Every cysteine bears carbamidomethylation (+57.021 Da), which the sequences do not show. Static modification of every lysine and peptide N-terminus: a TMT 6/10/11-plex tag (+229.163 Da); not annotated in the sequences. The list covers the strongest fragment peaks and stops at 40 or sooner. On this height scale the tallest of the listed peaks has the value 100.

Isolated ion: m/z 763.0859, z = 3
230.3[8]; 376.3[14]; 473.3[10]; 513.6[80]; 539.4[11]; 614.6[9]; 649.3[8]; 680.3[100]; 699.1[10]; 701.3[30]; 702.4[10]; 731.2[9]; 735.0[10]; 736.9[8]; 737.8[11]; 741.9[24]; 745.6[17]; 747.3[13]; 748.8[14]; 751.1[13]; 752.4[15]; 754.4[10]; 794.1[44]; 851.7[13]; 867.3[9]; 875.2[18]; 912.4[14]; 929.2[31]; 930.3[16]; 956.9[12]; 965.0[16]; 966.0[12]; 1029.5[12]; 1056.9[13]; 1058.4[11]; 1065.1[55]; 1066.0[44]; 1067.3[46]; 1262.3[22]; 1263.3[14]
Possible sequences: {"ENIDIDAFDKEYK": "99%"}
PTMs: only the fixed ones | Chemical formula: C95[13C]12H166N19[15N]3O32 | Monoisotopic mass: 2286.2352 Da | Explained intensity: 53% | Backbone bonds with an ion: 9 of 12 | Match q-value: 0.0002 | Protein match: C-myc promoter-binding protein (DENND4A, Q7Z401) | Protein positions: 1814-1826 | Observed mass: 2286.236 Da | Residues the ladder does not order: A7-D9, K10-E11
Annotation:
  376.3 y1
  473.3 b2
  513.6 y4++
  539.4 y2
  680.3 y7++
  701.3 b4
  702.4 b4 13C
  737.8 y8++
  794.1 y9++
  851.7 y10++
  875.2 b11++
  929.2 b6
  930.3 b6 13C
  965.0 y12++
  1262.3 b9
  1263.3 b9 13C

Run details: The sample originates from Homo sapiens. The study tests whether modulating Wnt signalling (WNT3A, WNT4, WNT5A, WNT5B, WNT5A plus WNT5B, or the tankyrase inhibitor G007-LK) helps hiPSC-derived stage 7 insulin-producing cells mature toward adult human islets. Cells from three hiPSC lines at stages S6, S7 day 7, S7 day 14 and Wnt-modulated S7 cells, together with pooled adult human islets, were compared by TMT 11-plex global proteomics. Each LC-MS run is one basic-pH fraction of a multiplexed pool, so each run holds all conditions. Cleaved with trypsin. Spectra were recorded on Orbitrap Fusion using CID fragmentation. Fragment m/z values are accurate only to about 0.5.